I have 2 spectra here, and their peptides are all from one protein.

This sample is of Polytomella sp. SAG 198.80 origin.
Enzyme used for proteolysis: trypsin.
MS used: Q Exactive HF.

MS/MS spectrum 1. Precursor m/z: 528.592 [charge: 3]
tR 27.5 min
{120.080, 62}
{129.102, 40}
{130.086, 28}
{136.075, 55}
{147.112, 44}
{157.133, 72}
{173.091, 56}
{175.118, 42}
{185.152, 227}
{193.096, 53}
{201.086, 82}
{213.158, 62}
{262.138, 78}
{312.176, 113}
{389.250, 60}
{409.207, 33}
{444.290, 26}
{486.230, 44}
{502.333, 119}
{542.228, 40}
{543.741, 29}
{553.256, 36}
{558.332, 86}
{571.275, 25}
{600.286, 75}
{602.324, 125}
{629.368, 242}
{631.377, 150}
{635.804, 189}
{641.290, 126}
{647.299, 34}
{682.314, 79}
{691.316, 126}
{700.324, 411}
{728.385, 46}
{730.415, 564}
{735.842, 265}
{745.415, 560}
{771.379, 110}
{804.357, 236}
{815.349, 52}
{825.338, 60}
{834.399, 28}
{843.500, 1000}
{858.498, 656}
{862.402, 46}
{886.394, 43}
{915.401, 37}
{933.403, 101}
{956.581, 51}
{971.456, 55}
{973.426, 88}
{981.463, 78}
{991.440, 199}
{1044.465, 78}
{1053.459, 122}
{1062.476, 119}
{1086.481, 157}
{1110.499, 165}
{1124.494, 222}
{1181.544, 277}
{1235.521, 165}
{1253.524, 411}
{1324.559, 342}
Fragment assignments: 147.112 y(1) +K, 262.138 y(2) +D, 409.207 y(3) +F, 553.256 y(5) +GS, 700.324 y(6) +F, 815.349 y(7) +D, 971.456 y(8) +R, 486.230 y(8)²⁺, 1086.481 y(9) +D, 543.741 y(9)²⁺, 600.286 y(10)²⁺ +I, 635.804 y(11)²⁺ +A, 735.842 y(13)²⁺ +AE, 129.102 y(1)-H2O, 130.086 y(1)-NH3, 682.314 y(6)-H2O, 1181.544 y(10)-H2O, 691.316 y(12)-H2O²⁺, 157.133 a(2), 120.080 imm(F)
Putative peptide: LAEAIDRDFGSFDK
Match probability: 99%

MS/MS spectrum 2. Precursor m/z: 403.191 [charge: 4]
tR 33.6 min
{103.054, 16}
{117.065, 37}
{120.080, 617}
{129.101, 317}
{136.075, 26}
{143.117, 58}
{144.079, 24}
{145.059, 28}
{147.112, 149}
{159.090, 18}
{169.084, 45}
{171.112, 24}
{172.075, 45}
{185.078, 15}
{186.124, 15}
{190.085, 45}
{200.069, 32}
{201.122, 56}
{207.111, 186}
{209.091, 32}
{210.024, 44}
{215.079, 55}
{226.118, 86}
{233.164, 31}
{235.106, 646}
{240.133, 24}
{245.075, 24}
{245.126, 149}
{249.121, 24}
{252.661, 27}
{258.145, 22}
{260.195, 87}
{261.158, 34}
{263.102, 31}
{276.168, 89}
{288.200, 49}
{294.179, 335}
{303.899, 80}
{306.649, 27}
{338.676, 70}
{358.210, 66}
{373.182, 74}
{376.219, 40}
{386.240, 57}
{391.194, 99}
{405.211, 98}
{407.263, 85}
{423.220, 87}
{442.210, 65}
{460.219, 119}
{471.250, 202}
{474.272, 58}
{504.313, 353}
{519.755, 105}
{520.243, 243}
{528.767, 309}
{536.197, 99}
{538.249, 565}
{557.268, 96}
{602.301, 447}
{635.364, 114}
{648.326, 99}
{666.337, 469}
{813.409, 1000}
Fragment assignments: 147.112 y(1) +K, 294.179 y(2) +F, 423.220 y(3) +E, 538.249 y(4) +D, 666.337 y(5) +K, 813.409 y(6) +F, 471.250 y(7)²⁺ +K, 528.767 y(8)²⁺ +D, 602.301 y(9)²⁺ +F, 263.102 b(2) +DF, 129.101 y(1)-H2O, 276.168 y(2)-H2O, 405.211 y(3)-H2O, 648.326 y(5)-H2O, 235.106 a(2), 117.065 internal GS-CO, 145.059 internal GS, 245.075 internal DE, 391.194 internal FDK, 120.080 imm(F)
Putative peptide: DFGSFDKFKDEFK
Match probability: 99%

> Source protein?
Superoxide dismutase (PPAR00522_LOCUS9957, A0A7S0YJF9, Polytomella parva).

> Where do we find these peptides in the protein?
LAEAIDRDFGSFDK (134-147), DFGSFDKFKDEFK (141-153).

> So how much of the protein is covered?
Of the 238 residues in the protein, the peptides cover 20, or 8%.